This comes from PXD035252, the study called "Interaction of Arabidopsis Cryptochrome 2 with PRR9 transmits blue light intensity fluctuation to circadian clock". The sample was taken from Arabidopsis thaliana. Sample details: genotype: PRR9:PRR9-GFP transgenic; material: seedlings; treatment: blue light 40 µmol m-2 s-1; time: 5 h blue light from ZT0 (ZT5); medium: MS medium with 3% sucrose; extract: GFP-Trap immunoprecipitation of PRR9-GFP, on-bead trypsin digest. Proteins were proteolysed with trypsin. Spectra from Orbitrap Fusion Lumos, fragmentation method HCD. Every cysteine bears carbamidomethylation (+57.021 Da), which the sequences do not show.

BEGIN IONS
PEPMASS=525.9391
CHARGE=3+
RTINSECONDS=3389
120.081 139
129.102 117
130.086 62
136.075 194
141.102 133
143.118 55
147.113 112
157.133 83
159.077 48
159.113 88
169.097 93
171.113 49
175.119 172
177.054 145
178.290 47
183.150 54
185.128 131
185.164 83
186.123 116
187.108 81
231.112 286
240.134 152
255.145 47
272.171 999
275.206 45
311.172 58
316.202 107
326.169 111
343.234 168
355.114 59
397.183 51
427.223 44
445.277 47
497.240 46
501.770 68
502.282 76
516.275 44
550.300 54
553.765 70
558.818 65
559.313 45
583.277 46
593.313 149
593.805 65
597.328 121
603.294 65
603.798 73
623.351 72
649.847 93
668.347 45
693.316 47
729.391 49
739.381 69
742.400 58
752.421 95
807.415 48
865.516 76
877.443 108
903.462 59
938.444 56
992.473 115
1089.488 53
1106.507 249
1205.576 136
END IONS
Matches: {"VSALVNDALECEKK": 0.99}
Modified residues: only the fixed ones
Chemical formula: C66H114N18O24S
Bond coverage: 8 of 13
Precursor neutral mass: 1574.795 Da
Assignments: 147.113 is y1 | 275.206 is y2 | 693.316 is y5 | 877.443 is y7 | 992.473 is y8 | 1106.507 is y9 | 553.765 is y9 2+ | 1205.576 is y10 | 603.294 is y10 2+ | 187.108 is b2 | 129.102 is y1-H2O | 130.086 is y1-NH3 | 1089.488 is y9-NH3 | 169.097 is b2-H2O | 240.134 is b3-H2O | 159.113 is a2 | 603.798 is y10 2+ isotope